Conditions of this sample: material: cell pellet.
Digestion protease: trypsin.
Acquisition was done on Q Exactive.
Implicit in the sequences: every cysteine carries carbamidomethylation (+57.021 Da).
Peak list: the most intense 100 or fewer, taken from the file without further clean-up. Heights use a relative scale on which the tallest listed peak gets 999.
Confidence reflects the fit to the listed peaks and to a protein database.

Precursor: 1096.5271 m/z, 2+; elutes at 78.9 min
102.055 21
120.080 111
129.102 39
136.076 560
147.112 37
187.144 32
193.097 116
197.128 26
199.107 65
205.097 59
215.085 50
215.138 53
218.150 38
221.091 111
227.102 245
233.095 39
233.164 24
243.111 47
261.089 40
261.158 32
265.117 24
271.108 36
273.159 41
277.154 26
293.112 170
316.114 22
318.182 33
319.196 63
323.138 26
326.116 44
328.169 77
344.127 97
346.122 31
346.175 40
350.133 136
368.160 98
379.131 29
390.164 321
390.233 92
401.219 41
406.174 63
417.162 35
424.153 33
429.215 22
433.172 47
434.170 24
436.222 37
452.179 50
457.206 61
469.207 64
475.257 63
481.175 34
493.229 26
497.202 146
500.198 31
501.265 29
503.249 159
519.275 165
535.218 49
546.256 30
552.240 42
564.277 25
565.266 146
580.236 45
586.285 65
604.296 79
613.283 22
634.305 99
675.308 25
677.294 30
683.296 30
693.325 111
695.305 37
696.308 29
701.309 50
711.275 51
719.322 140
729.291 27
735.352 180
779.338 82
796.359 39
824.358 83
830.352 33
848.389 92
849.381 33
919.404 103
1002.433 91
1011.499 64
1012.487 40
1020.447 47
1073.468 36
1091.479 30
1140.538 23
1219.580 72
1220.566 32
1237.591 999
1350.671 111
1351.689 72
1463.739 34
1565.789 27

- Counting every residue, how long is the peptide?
  It has 19 residues.

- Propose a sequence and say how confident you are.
  FGYEMTLIPEYLTDEATAK
How sure: 99%

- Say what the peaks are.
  {"147.112": "y1", "218.150": "y2", "319.196": "y3", "390.233": "y4", "519.275": "y5", "634.305": "y6", "735.352": "y7", "1011.499": "y9", "1140.538": "y10", "1237.591": "y11", "1350.671": "y12", "205.097": "b2", "368.160": "b3", "497.202": "b4", "729.291": "b6", "129.102": "y1-H2O", "501.265": "y5-H2O", "1219.580": "y11-H2O", "1220.566": "y11-NH3", "711.275": "b6-H2O", "824.358": "b7-H2O", "469.207": "a4", "187.144": "internal TL-CO", "193.097": "internal GY-CO", "197.128": "internal TL-H2O", "199.107": "internal PE-CO", "215.085": "internal MT-H2O", "215.138": "internal TL", "221.091": "internal GY", "227.102": "internal PE", "233.095": "internal MT", "261.089": "internal EM", "265.117": "internal YE-CO", "277.154": "internal YL", "293.112": "internal YE", "316.114": "internal DEA", "346.122": "internal TDE", "350.133": "internal GYE", "390.164": "internal PEY", "417.162": "internal TDEA", "424.153": "internal YEM", "481.175": "internal GYEM", "493.229": "internal YLTD", "503.249": "internal IPEY", "604.296": "internal PEYLT", "719.322": "internal PEYLTD", "102.055": "imm(E)", "120.080": "imm(F)", "136.076": "imm(Y)"}

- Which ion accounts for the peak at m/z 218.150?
  m/z 218.150 = y2; the last 2 residues (AK), charge 1+.